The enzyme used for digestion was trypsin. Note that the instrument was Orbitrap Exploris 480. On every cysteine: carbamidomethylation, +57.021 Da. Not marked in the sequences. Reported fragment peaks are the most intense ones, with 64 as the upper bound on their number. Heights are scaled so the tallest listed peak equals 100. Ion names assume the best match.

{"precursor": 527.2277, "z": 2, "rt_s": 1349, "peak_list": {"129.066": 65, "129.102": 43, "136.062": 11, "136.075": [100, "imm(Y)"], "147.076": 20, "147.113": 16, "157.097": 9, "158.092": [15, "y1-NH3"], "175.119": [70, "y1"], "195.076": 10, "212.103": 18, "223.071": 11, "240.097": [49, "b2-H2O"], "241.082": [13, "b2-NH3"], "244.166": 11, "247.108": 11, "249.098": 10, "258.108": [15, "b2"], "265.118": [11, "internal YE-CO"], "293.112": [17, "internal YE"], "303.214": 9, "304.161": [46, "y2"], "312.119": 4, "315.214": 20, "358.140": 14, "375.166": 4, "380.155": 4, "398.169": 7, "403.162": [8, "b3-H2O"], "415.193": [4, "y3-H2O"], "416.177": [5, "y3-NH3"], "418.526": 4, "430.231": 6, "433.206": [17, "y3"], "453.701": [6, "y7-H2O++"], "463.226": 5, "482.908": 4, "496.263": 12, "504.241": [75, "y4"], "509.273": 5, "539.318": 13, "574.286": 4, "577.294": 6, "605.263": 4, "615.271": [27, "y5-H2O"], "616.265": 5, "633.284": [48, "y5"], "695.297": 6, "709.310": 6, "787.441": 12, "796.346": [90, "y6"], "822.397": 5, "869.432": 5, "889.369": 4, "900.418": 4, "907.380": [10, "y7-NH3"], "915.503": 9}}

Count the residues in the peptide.
8 residues long.

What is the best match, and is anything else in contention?
EQYEAEER
Confidence: 99%

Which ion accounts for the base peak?
For m/z 136.075, the assignment is imm(Y): the immonium ion of tyrosine.